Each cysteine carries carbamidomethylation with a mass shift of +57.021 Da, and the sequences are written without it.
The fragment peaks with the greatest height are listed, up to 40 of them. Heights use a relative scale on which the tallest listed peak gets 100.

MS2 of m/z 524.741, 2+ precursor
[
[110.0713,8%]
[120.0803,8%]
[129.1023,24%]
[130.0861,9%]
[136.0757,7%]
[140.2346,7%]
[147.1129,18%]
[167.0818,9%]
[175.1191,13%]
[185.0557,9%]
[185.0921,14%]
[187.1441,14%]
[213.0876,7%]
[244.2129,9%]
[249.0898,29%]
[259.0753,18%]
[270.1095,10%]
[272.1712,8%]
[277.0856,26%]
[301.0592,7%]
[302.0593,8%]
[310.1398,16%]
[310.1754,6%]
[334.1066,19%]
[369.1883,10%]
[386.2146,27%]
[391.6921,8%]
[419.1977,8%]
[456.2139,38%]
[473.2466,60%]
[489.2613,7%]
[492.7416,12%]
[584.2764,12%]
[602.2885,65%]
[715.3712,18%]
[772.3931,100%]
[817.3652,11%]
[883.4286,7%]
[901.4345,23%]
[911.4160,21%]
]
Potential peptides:
#1 M[Oxidation]EGIESPNR, probability 99%
Calculated monoisotopic mass: 1047.4655 Da; Intensity explained: 66%; Bonds covered: 7 of 8; From protein: glutamate--tRNA ligase (EHI_155570, C4LWA8); Protein's organism: Entamoeba histolytica
Matched peaks:
| m/z | ion |
|---|---|
| 167.0818 | internal-SP-H2O |
| 175.1191 | y1 |
| 185.0921 | internal-SP |
| 213.0876 | b2-CH4SO |
| 249.0898 | a2 |
| 259.0753 | b2-H2O |
| 270.1095 | b3-CH4SO |
| 277.0856 | b2 |
| 334.1066 | b3 |
| 369.1883 | y3-NH3 |
| 386.2146 | y3 |
| 473.2466 | y4 |
| 492.7416 | parent-CH4SO^2+ |
| 584.2764 | y5-H2O |
| 602.2885 | y5 |
| 715.3712 | y6 |
| 772.3931 | y7 |
| 883.4286 | y8-H2O |
| 901.4345 | y8 |

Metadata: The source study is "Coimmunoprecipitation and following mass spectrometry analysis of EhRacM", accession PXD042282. The origin of the sample is Entamoeba histolytica HM-1:IMSS. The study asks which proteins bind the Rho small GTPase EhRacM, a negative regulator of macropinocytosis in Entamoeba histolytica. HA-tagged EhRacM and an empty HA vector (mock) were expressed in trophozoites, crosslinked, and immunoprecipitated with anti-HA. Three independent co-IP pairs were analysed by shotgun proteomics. Experimental condition: strain: HM-1:IMSS; material: trophozoites; genotype: HA-EhRacM overexpression; treatment: DSP crosslinking; medium: BIS medium; extract: anti-HA co-immunoprecipitation eluate. The sample was digested using trypsin. Instrument | Orbitrap Fusion Lumos.